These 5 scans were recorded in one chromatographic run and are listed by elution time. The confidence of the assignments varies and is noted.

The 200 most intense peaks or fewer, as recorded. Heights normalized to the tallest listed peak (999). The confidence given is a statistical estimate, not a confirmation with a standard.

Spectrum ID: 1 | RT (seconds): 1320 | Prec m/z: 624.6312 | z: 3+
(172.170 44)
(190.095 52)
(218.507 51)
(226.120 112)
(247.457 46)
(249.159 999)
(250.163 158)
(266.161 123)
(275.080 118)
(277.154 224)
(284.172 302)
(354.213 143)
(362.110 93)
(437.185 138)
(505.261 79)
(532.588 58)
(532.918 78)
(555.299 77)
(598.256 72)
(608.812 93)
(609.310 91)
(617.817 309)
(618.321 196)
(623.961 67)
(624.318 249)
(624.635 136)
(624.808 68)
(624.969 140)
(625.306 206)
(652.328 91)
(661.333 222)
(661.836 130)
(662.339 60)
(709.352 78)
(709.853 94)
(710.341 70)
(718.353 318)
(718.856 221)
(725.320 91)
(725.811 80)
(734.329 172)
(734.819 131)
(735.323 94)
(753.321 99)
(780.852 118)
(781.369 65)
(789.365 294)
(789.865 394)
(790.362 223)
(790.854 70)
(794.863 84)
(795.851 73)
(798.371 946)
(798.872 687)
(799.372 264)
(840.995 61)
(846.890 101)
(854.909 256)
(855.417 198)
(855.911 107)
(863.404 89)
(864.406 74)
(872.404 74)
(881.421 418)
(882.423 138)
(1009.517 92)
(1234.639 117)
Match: YLC[Carbamidomethyl]NSPQKPNDRDHK
Estimated confidence: 99%
Source protein: Long-chain fatty acid transport protein 2 (SLC27A2, O14975)
Position in protein: 318-332
Organism: Homo sapiens
Stretches of unproven order: P6-Q7, P9-D11, R12-D13, H14-K15
Assigned peaks: 226.120 [internal PQ]; 249.159 [a2+]; 250.163 [a2+ M+1]; 266.161 [y2-H2O+]; 275.080 [internal C[Carbamidomethyl]N]; 277.154 [b2+]; 284.172 [y2+]; 354.213 [internal PQK]; 362.110 [internal C[Carbamidomethyl]NS]; 437.185 [b3+]; 505.261 [y8++]; 555.299 [y4+]; 598.256 [internal PNDRD]; 608.812 [y10-H2O++]; 609.310 [y10-H2O++ M+1]; 617.817 [y10++]; 618.321 [y10++ M+1]; 624.635 [precursor+++]; 624.969 [precursor+++ M+1]; 625.306 [precursor+++ M+2]; 661.333 [y11++]; 661.836 [y11++ M+1]; 662.339 [y11++ M+2]; 709.352 [y12-H2O++]; 709.853 [y12-H2O++ M+1]; 718.353 [y12++]; 718.856 [y12++ M+1]; 789.365 [y13-H2O++]; 789.865 [y13-H2O++ M+1]; 790.362 [y13-H2O++ M+2]; 794.863 [b13++]; 798.371 [y13++]; 798.872 [y13++ M+1]; 799.372 [y13++ M+2]; 854.909 [y14++]; 855.417 [y14++ M+1]; 855.911 [y14++ M+2]; 881.421 [y7+]; 882.423 [y7+ M+1]; 1009.517 [y8+]; 1234.639 [y10+]

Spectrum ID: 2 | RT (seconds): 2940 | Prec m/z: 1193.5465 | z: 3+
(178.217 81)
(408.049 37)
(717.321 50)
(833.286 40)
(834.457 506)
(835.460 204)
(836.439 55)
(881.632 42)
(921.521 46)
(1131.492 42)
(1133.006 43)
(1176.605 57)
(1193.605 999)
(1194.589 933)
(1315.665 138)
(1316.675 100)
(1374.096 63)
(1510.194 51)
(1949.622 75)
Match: NFSRPDGLEDSEDSKEDENVPTAPDPPSQHLR
Estimated confidence: 60%
Assigned peaks: 717.321 [b6+]; 834.457 [y7+]; 835.460 [y7+ M+1]; 1131.492 [b10+]; 1315.665 [y12+]; 1316.675 [y12+ M+1]

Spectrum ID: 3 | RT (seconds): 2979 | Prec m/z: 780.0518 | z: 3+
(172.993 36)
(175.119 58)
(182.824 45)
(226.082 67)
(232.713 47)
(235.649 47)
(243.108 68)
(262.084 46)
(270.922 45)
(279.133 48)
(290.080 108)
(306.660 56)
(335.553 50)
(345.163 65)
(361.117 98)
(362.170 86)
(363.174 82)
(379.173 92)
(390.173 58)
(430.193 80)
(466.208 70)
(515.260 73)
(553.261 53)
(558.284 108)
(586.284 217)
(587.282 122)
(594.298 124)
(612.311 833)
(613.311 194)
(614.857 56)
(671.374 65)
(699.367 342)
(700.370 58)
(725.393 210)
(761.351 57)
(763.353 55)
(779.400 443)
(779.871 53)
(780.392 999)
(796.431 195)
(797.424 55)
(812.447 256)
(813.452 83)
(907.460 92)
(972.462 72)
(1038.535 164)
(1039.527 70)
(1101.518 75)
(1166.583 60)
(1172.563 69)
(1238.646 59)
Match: KDDGGIIIC[Carbamidomethyl]EAQNQALPSGHSK
Estimated confidence: 90%
Source protein: Cell adhesion molecule 4 (CADM4, Q8NFZ8)
Position in protein: 191-212
Organism: Homo sapiens
Stretches of unproven order: K1-I6, C9-E10, N13-Q14, S18-K22
Assigned peaks: 243.108 [internal QN]; 262.084 [internal C[Carbamidomethyl]E-CO]; 290.080 [internal C[Carbamidomethyl]E]; 306.660 [y6++]; 361.117 [internal C[Carbamidomethyl]EA]; 379.173 [internal PSGH]; 466.208 [internal PSGHS]; 515.260 [y5+]; 586.284 [b6+]; 594.298 [y6-H2O+]; 612.311 [y6+]; 613.311 [y6+ M+1]; 671.374 [a7+]; 699.367 [b7+]; 700.370 [b7+ M+1]; 725.393 [y7+]; 763.353 [b14-NH3++]; 796.431 [y8+]; 812.447 [b8+]; 813.452 [b8+ M+1]; 907.460 [y9-NH3+]; 1038.535 [y10+]; 1101.518 [b10+]; 1166.583 [y11+]; 1172.563 [b11+]

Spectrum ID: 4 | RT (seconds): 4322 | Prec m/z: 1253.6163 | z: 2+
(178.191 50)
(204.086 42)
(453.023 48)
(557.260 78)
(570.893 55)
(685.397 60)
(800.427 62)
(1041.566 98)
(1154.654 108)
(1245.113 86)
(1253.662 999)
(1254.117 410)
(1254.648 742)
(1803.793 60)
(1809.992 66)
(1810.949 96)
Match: EYTESSPSEDKVIQLDTNVPVR
Estimated confidence: 60%
Assigned peaks: 557.260 [internal PSEDK]; 685.397 [y6+]; 800.427 [y7+]; 1041.566 [y9+]; 1154.654 [y10+]; 1245.113 [precursor-NH3++]; 1803.793 [b16-H2O+]; 1809.992 [y16+]

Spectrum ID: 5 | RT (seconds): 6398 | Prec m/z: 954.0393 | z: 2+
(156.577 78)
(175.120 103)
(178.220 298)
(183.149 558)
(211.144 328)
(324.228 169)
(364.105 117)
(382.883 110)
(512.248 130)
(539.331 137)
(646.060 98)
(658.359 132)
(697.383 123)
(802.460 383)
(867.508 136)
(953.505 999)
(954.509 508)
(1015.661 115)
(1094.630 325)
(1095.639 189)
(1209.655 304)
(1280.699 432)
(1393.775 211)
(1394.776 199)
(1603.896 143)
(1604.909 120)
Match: FGVPIIADGGIQTVGHVVK
Estimated confidence: 90%
Source protein: Inosine-5'-monophosphate dehydrogenase 1 (IMPDH1, P20839)
Position in protein: 357-375
Organism: Homo sapiens
Stretches of unproven order: F1-V3, P4-I5, G9-I11, Q12-V14, G15-K19
Assigned peaks: 183.149 [internal PI-CO]; 211.144 [internal PI]; 324.228 [internal PII]; 539.331 [y5+]; 697.383 [y14++]; 802.460 [y16++]; 867.508 [y8+]; 1094.630 [y11+]; 1095.639 [y11+ M+1]; 1209.655 [y12+]; 1280.699 [y13+]; 1393.775 [y14+]; 1394.776 [y14+ M+1]; 1603.896 [y16+]; 1604.909 [y16+ M+1]

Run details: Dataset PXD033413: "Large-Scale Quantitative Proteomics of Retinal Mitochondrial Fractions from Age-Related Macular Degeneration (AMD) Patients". The sample was sourced from Homo sapiens. Sample conditions: material: retinal pigment epithelium, organelle-enriched fraction; clinical group: no AMD (Minnesota Grading System stage 1). Proteolytic enzyme: trypsin. Spectrometer: Orbitrap Fusion Lumos.